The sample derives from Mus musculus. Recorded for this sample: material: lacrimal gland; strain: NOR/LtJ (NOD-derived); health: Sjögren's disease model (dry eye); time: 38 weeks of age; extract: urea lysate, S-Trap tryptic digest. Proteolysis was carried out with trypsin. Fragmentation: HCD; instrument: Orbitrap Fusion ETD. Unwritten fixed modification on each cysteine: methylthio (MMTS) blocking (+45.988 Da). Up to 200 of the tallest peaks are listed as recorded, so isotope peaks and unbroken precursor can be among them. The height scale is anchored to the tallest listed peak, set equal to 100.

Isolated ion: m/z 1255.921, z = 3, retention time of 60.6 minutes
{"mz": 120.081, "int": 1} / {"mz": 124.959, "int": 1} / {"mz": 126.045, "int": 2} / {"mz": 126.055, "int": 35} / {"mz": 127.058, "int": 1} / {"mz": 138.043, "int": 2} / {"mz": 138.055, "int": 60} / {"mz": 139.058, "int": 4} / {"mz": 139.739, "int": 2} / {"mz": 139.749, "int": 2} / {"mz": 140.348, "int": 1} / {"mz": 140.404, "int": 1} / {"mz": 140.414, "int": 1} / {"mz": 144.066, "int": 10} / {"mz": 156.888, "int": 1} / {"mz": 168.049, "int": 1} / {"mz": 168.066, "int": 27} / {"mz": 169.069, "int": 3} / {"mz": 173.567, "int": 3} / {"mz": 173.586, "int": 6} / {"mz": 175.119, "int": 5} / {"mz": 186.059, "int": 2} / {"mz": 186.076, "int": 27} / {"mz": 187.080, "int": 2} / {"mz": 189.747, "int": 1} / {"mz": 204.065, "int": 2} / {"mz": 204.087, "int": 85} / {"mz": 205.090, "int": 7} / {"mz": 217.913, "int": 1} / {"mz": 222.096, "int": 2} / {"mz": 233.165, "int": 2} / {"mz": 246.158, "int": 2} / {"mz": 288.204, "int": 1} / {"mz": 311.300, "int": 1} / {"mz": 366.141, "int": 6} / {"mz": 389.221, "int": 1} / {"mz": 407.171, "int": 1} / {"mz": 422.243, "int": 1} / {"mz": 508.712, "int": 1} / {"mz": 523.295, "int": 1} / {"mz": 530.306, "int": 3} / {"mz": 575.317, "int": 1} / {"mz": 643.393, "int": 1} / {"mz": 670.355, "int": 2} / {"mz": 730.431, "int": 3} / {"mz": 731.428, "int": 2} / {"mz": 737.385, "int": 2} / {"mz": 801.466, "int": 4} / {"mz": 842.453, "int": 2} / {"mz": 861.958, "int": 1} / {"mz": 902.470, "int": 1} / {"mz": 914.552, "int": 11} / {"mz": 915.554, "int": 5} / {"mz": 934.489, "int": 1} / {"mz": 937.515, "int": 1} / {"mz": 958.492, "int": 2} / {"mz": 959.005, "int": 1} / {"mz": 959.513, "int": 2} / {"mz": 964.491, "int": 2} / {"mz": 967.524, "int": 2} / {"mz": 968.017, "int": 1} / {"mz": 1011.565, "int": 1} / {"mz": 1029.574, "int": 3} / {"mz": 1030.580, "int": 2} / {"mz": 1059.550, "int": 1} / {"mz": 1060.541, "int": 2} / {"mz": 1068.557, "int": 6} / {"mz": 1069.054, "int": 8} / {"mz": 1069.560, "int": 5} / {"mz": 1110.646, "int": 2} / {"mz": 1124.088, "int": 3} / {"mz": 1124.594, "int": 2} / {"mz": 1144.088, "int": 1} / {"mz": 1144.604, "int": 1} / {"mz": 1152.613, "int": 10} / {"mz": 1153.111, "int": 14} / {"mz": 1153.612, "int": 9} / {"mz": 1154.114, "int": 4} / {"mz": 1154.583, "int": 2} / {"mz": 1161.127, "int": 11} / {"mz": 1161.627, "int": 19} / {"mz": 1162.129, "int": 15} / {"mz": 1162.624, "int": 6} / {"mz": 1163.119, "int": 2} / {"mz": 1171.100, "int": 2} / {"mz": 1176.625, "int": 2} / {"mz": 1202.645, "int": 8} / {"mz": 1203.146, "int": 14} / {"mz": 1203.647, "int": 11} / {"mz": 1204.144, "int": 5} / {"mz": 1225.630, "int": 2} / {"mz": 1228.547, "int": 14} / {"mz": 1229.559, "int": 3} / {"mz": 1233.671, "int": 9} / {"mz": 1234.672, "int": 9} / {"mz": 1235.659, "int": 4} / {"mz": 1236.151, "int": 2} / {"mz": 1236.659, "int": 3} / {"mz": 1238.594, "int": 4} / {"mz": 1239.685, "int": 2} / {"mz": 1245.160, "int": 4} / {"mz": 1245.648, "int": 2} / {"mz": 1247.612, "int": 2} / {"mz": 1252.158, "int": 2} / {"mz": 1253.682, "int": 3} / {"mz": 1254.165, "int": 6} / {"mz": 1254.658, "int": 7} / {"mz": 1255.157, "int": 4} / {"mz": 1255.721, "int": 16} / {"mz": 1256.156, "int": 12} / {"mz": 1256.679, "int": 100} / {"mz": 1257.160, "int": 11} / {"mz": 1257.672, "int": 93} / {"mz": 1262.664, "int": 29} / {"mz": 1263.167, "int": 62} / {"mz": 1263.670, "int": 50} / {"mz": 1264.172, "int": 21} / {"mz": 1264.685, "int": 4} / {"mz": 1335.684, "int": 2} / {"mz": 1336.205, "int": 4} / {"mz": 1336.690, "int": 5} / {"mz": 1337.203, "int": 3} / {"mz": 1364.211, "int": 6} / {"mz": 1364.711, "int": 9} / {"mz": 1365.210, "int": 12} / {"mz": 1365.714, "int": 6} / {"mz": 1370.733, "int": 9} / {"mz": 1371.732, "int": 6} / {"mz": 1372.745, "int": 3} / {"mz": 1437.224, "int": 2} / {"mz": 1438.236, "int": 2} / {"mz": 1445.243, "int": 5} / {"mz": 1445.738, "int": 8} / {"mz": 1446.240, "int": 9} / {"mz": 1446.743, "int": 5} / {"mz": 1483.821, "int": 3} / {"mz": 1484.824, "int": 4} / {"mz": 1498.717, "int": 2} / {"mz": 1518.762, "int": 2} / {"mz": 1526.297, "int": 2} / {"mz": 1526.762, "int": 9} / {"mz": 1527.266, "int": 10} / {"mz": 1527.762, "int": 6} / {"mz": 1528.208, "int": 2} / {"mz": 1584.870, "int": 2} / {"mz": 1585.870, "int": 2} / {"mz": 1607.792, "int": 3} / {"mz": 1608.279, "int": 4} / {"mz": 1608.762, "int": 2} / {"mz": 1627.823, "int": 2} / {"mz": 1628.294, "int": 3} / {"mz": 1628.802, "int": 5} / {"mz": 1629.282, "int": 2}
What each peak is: 175.119 is y_1, 530.306 is y_4, 643.393 is y_5, 730.431 is y_6, 801.466 is y_7, 914.552 is y_8, 1029.574 is y_9, 1233.671 is y_11, 1370.733 is y_12, 1483.821 is y_13, 1584.870 is y_14, 389.221 is b_3, 737.385 is b_6, 1011.565 is y_9-H2O, 958.492 is y_17-NH3^2+, 934.489 is b_8-NH3, 233.165 is a_2, 138.055 is oxonium HexNAc fragment, 144.066 is oxonium HexNAc fragment, 168.066 is oxonium HexNAc-2H2O, 186.076 is oxonium HexNAc-H2O, 204.087 is oxonium HexNAc, 366.141 is oxonium HexHexNAc, 1161.127 is Y0^2+, 1262.664 is Y1^2+, 1335.684 is Y1+Fuc^2+, 1364.211 is Y2^2+, 1437.224 is Y2+Fuc^2+, 1445.243 is Y3^2+, 120.081 is imm(F), 139.058 is oxonium HexNAc fragment M+1, 169.069 is oxonium HexNAc-2H2O M+1, 187.080 is oxonium HexNAc-H2O M+1, 205.090 is oxonium HexNAc M+1, 915.554 is y_8 M+1, 1030.580 is y_9 M+1, 1161.627 is Y0^2+ M+1, 1162.129 is Y0^2+ M+2, 1162.624 is Y0^2+ M+3, 1234.672 is y_11 M+1, 1263.167 is Y1^2+ M+1, 1263.670 is Y1^2+ M+2, 1264.172 is Y1^2+ M+3, 1364.711 is Y2^2+ M+1, 1365.210 is Y2^2+ M+2, 1365.714 is Y2^2+ M+3, 1371.732 is y_12 M+1, 1372.745 is y_12 M+2, 1445.738 is Y3^2+ M+1, 1446.240 is Y3^2+ M+2, 1446.743 is Y3^2+ M+3, 1484.824 is y_13 M+1, 1585.870 is y_14 M+1
Match: LFQPN[Glycan:HexNAc4Hex3Fuc1]HTIHGFDLASINIQR
Estimated confidence: 0.90